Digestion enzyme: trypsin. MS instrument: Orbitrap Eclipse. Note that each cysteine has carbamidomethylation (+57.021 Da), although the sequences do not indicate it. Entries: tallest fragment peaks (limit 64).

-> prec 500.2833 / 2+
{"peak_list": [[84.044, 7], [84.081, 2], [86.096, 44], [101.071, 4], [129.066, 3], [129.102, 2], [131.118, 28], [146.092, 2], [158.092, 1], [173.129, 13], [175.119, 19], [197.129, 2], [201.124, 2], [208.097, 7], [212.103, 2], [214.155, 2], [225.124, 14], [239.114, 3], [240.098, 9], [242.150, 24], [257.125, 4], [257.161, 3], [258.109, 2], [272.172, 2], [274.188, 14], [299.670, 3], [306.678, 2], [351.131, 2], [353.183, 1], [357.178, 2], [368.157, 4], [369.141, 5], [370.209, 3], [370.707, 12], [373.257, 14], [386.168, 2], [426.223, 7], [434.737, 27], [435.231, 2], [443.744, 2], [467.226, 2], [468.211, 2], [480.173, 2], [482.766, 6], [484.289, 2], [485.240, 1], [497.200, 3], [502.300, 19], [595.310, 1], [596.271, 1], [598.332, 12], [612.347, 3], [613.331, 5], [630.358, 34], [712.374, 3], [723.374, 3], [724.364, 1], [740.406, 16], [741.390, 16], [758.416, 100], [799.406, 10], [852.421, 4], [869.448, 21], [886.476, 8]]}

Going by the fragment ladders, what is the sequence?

The neutral mass of the precursor (m/z 500.2833, 2+) is 998.552 Da.

y ions, from the C-terminus, starting at water plus a proton (19.018):
y1 175.119: +156.101 = R
y2 274.188: +99.069 = V
y3 373.257: +99.069 = V
y4 502.300: +129.043 = E
y5 630.358: +128.058 = Q
y6 758.416: +128.058 = Q
y7 886.476: +128.060 = Q
From the last y ion to the whole peptide (MH+): 113.08 = L/I

b-ion ladder, read starting at the N-terminus, from a single proton (1.007):
b2 242.150: +241.143 = a gap that fits L/I + Q (order open)
b3 370.209: +128.059 = Q

Answer: the peptide is LQQQEVVR, with calculated mass 998.551 Da. The masses do not tell L from I, so that choice is not read from the ladders.

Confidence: 0.99
Peak identities:
  84.044 immonium E-H2O
  86.096 immonium L/I
  101.071 immonium Q
  158.092 y1-NH3
  175.119 y1
  214.155 a2
  225.124 b2-NH3
  240.098 int(QE-H2O)
  242.150 b2
  257.125 int(QQ)
  257.161 y2-NH3
  258.109 int(QE)
  274.188 y2
  306.678 y5-H2O++
  353.183 b3-NH3
  357.178 int(QEV)
  368.157 int(QQE-H2O)
  370.209 b3
  370.707 y6-H2O++
  373.257 y3
  386.168 int(QQE)
  434.737 y7-H2O++
  435.231 y7-NH3++
  443.744 y7++
  484.289 y4-H2O
  485.240 int(QQEV)
  502.300 y4
  612.347 y5-H2O
  613.331 y5-NH3
  630.358 y5
  740.406 y6-H2O
  741.390 y6-NH3
  758.416 y6
  869.448 y7-NH3
  886.476 y7